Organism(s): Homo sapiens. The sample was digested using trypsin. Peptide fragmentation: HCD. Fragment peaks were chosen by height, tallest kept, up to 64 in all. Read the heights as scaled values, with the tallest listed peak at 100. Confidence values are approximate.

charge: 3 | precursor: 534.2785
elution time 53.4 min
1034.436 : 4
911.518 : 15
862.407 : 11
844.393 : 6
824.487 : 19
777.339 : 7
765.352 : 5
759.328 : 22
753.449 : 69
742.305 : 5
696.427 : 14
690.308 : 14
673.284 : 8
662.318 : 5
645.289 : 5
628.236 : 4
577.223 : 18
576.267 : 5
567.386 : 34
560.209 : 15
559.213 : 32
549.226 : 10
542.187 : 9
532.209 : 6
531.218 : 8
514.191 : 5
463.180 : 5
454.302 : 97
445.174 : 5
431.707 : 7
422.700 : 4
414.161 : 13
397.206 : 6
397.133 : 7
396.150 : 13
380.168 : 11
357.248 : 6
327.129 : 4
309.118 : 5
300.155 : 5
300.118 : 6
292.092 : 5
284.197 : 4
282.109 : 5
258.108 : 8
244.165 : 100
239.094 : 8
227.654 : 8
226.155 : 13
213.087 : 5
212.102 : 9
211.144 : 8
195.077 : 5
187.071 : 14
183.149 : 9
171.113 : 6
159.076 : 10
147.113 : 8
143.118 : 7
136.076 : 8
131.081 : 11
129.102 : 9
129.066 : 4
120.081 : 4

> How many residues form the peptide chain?
Number of residues: 15.

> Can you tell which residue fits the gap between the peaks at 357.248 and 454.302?
Difference 97.054, in line with proline (P) (residue mass 97.053).

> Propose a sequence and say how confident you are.
NPDSYLSAGEIPLPK
P(correct): 99%

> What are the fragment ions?
y1 at 147.113; y2 at 244.165; y3 at 357.248; y4 at 454.302; y4(2+) at 227.654; y5 at 567.386; y5(2+) at 284.197; y6 at 696.427; y7 at 753.449; y8 at 824.487; y9 at 911.518; b2 at 212.102; b3 at 327.129; b4 at 414.161; b5 at 577.223; b6 at 690.308; b7 at 777.339; b10 at 1034.436; y1-H2O at 129.102; y2-H2O at 226.155; b2-NH3 at 195.077; b3-H2O at 309.118; b4-H2O at 396.150; b4-NH3 at 397.133; b5-H2O at 559.213; b6-NH3 at 673.284; b7-H2O at 759.328; a5 at 549.226; a6 at 662.318; int(AG) at 129.066; int(SA-CO) at 131.081; int(SA) at 159.076; int(IP-CO) at 183.149; int(GE) at 187.071; int(IP) at 211.144; int(PD) at 213.087; int(AGE) at 258.108; int(PDS-H2O) at 282.109; int(PDS) at 300.118; int(GEI) at 300.155; int(GEIP) at 397.206; int(PDSY) at 463.180; int(PDSYL) at 576.267; imm. Y at 136.076

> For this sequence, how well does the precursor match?
The calculated value is m/z 534.2788, and the resulting error is -0.5 ppm.

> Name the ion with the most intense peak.
m/z 244.165 is identified as y2, representing the last 2 residues (PK), charge 1+.

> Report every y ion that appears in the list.
y1, y2, y3, y4, y5, y6, y7, y8 and y9.

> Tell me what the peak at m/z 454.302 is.
m/z 454.302 is labelled y4, which refers to the last 4 residues (PLPK), charge 1+.